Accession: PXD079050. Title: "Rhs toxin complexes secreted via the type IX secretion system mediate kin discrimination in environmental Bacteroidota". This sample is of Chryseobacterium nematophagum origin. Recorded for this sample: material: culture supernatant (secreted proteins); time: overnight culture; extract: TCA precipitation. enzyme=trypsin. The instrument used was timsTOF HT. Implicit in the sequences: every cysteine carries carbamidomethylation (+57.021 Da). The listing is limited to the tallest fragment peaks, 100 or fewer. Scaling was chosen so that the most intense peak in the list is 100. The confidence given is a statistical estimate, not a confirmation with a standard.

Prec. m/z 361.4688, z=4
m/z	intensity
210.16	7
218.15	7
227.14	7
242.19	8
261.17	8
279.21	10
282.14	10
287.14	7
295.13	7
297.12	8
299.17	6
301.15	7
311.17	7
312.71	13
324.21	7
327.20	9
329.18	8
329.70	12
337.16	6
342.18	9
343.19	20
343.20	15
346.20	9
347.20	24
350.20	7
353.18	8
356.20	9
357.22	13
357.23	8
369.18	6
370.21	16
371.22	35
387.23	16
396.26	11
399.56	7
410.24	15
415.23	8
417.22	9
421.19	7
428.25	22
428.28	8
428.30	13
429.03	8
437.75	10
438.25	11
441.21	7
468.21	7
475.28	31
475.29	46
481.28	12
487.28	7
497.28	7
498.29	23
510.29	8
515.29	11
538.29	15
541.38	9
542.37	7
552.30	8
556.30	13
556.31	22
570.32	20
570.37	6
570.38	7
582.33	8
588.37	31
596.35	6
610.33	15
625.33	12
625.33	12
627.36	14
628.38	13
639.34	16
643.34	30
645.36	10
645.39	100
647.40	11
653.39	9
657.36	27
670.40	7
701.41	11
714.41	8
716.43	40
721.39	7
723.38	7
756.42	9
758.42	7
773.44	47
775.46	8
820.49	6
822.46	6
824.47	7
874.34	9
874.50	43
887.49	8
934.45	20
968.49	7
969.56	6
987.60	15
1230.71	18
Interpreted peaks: 218.15 -> y_2; 475.29 -> y_4; 588.37 -> y_5; 645.39 -> y_6; 716.43 -> y_7; 773.44 -> y_8; 387.23 -> y_8^2; 874.50 -> y_9; 437.75 -> y_9^2; 987.60 -> y_10; 1230.71 -> y_12; 670.40 -> b_6; 428.25 -> b_9^2; 329.18 -> y_3-H2O; 570.37 -> y_5-H2O; 628.38 -> y_6-NH3; 350.20 -> y_7-NH3^2; 756.42 -> y_8-NH3; 969.56 -> y_10-H2O; 653.39 -> b_6-NH3; 327.20 -> b_6-NH3^2; 357.22 -> p-NH3^4; 299.17 -> internal GAGL; 438.25 -> y_9^2+i
Top hit: LVKDLTGAGLKEAK
P(correct): 99%
Alternatives: none close
Modified residues: none
Chemical formula: C64H115N17O20
Calculated mass: 1441.8504 Da
Error: -3.0 ppm
Share of listed intensity explained: 37%
Bonds covered: 9 of 13
Protein: Large ribosomal subunit protein bL12 (rplL, A0A3M7L5P5)
Protein positions: 73-86
Species: Chryseobacterium nematophagum
Precursor neutral mass: 1441.846 Da